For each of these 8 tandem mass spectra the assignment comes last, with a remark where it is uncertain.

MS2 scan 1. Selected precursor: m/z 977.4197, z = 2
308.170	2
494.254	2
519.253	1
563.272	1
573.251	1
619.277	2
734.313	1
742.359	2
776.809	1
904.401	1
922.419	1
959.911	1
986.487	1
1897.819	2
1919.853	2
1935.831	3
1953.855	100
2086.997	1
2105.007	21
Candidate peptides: {"GHLWC(cam)STTSNYEQDQK": 0.45, "something else": 0.55}
Peak assignments: 308.170 (b3), 494.254 (b4)

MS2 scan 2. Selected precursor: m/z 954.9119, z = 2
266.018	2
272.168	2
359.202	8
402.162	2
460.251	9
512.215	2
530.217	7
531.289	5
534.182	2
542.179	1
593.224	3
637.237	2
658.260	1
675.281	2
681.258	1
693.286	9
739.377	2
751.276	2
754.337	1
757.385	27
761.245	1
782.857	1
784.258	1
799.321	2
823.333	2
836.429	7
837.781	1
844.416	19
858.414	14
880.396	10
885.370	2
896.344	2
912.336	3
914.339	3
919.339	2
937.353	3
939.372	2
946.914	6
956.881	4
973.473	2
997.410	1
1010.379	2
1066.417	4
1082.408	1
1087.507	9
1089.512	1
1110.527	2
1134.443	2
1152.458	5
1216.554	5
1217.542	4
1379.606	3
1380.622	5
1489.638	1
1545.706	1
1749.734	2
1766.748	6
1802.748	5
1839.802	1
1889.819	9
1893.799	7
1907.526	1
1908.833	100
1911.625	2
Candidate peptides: {"AASDGQYEN(deam)QSPEATSPR": 0.90, "AASDGQYENQ(deam)SPEATSPR": 0.10}
Peak assignments under the best match: 1908.833 (prec), 757.385 (y7), 844.416 (y8), 693.286 (b7), 1087.507 (y10), 460.251 (y4), 359.202 (y3), 530.217 (b6), 1766.748 (y16), 1216.554 (y11), 531.289 (y5), 1379.606 (y12), 937.353 (b9), 1749.734 (y16-17), 919.339 (b9-18), 1134.443 (b11-18), 512.215 (b6-18), 402.162 (b5), 739.377 (y7-18), 675.281 (b7-18), 754.337 (y13^2)

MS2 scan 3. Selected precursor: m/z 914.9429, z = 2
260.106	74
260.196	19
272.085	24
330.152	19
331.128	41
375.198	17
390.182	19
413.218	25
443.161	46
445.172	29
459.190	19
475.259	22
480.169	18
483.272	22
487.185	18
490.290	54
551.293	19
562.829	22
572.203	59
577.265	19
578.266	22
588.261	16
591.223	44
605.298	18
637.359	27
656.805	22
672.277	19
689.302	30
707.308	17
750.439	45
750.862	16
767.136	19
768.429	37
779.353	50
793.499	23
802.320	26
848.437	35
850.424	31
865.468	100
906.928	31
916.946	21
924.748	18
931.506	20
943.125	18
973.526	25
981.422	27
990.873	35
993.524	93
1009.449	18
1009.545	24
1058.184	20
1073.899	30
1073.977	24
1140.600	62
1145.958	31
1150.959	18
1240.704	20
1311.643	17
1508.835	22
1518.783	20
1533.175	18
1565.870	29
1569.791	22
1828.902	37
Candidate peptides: {"MQNSEVFQDLFTELK": 0.99}
Peak assignments: 865.468 (y7), 993.524 (y8), 260.106 (b2), 1140.600 (y9), 572.203 (b5-18), 490.290 (y4), 750.439 (y6), 331.128 (int NSE), 848.437 (y7-17), 689.302 (b6), 637.359 (y5), 1569.791 (y13), 672.277 (b6-17), 260.196 (y2)

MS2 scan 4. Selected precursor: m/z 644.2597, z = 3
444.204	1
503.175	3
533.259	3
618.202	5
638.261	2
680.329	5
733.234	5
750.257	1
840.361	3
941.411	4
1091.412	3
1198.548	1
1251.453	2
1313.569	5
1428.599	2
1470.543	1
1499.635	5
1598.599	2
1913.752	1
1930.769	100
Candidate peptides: {"C(pyrocam)C(cam)KADDKETC(cam)FAEEGK": 0.75, "something else": 0.25}
Peak assignments: 1930.769 (prec), 733.234 (b6), 1499.635 (y13), 680.329 (y6), 618.202 (b5), 1313.569 (y11), 941.411 (y8), 533.259 (y5), 503.175 (b4), 840.361 (y7), 1091.412 (b9), 1598.599 (b13), 638.261 (prec-18^3), 1251.453 (b10), 1428.599 (y12), 1198.548 (y10), 444.204 (y4-18)

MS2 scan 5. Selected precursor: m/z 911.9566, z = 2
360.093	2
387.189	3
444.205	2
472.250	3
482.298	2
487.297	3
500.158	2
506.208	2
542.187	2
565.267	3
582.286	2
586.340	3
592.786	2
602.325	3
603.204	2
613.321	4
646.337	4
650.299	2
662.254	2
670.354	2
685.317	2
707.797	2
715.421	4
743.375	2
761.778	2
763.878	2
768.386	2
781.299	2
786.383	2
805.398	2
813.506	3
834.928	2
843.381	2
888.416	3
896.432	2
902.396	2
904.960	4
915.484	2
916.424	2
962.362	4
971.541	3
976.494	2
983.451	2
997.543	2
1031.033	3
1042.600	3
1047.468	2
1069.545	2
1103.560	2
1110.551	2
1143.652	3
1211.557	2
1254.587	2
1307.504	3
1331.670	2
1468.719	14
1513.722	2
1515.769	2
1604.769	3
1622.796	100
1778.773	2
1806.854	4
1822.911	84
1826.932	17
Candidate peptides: {"TVPGHLDEMQLDIQAR": 0.30, "something else": 0.70}
Peak assignments: 1622.796 (y14), 1822.911 (prec), 1468.719 (y12), 715.421 (y6), 602.325 (y5), 1604.769 (y14-18), 487.297 (y4), 1103.560 (y9), 1331.670 (y11)

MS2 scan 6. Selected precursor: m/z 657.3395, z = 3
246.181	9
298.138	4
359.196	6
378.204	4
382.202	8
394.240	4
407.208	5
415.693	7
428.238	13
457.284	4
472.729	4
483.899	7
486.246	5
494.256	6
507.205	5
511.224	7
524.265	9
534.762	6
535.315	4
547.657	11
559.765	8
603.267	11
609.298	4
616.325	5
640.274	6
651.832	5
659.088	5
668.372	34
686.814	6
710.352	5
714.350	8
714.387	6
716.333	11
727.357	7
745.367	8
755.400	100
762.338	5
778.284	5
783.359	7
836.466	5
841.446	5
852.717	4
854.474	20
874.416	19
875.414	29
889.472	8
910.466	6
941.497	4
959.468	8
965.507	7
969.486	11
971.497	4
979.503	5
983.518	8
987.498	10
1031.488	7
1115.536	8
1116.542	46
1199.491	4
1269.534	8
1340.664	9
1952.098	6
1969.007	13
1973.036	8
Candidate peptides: {"SALDKTEELEVSN(deam)GHLVK": 0.80, "something else": 0.20}
Peak assignments: 755.400 (y7), 1116.542 (b10), 668.372 (y6), 854.474 (y8), 874.416 (b8), 969.486 (b9-18), 987.498 (b9), 246.181 (y2), 745.367 (b7), 983.518 (y9), 727.357 (b7-18), 965.507 (y9-18), 494.256 (b9^2), 359.196 (int KTE), 651.832 (b12^2), 836.466 (y8-18), 616.325 (b6), 378.204 (y7^2)

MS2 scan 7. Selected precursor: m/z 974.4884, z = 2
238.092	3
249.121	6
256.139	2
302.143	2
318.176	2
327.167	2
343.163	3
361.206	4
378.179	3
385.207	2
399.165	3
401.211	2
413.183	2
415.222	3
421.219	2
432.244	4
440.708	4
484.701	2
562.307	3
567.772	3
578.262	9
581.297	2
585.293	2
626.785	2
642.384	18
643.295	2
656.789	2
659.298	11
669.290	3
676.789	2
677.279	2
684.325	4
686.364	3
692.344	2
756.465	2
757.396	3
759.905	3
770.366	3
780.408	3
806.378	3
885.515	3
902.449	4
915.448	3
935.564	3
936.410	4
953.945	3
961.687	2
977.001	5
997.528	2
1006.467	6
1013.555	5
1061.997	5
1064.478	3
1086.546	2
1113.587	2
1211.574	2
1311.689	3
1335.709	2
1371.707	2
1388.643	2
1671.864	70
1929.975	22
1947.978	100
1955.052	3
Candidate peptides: {"EFPGFLEN(deam)QKDPLAVDK": 0.90}
Peak assignments: 1947.978 (prec), 1671.864 (y15), 642.384 (y6), 659.298 (int PGFLEN(deam)), 578.262 (b5), 249.121 (a2), 1013.555 (y9), 432.244 (y4), 361.206 (y3), 885.515 (y8), 757.396 (y7), 415.222 (y4-17), 413.183 (b4-18)

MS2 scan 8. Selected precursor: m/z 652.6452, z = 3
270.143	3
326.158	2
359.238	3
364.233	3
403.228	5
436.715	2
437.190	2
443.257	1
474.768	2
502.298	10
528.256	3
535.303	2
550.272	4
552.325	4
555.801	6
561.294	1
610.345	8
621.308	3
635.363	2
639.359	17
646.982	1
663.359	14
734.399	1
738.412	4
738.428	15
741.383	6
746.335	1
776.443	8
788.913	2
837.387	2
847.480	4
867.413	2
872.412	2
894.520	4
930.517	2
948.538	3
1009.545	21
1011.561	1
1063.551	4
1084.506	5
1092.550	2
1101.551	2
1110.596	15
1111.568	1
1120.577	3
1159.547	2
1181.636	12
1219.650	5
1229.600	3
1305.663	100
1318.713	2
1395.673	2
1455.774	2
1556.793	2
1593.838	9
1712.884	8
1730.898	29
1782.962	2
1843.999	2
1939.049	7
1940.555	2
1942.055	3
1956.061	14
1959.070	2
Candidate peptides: {"(+26)-SGVYQHVTGEMMGGHAIR": 0.35, "something else": 0.65}
Peak assignments: 610.345 (y6), 741.383 (y7), 1084.506 (b10), 270.143 (b3), 359.238 (y3), 1395.673 (y13), 1159.547 (y11), 436.715 (y8^2), 872.412 (y8), 646.982 (prec-17^3)

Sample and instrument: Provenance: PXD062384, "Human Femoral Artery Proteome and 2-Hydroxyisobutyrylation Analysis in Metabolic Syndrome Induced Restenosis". Taxonomy: Homo sapiens. Proteins were proteolysed with trypsin. The mass spectrometer was timsTOF Pro. Charge deconvolution was applied to those fragments whose charge was readable.